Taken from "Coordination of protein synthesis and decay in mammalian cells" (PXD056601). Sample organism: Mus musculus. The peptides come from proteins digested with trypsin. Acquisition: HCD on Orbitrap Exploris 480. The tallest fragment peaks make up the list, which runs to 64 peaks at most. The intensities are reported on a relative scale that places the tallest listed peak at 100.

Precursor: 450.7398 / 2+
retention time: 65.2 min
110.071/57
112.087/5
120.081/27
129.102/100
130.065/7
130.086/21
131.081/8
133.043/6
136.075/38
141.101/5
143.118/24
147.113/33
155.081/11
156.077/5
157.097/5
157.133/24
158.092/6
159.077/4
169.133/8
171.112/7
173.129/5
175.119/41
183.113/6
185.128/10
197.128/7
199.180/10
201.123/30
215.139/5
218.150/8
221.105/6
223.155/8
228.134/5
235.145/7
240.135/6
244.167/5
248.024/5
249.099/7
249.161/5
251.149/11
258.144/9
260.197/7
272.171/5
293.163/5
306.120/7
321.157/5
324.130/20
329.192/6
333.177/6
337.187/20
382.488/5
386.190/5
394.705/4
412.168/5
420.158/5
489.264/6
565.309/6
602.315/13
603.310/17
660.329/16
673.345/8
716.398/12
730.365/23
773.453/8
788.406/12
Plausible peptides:
1. GLGAC[+57.0215]LGPR: 0.99
Monoisotopic mass: 899.4647 Da | Bond coverage: 6 of 8 | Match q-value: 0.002 | Neutral mass: 899.465 Da | Order taken from the database: G1-L2, C5-L6
Fragment assignments: 175.119 = y1; 272.171 = y2; 329.192 = y3; 602.315 = y5; 673.345 = y6; 730.365 = y7; 171.112 = b2; 228.134 = b3; 158.092 = y1-NH3; 143.118 = a2; 112.087 = immonium R-NH3; 133.043 = immonium C(cam)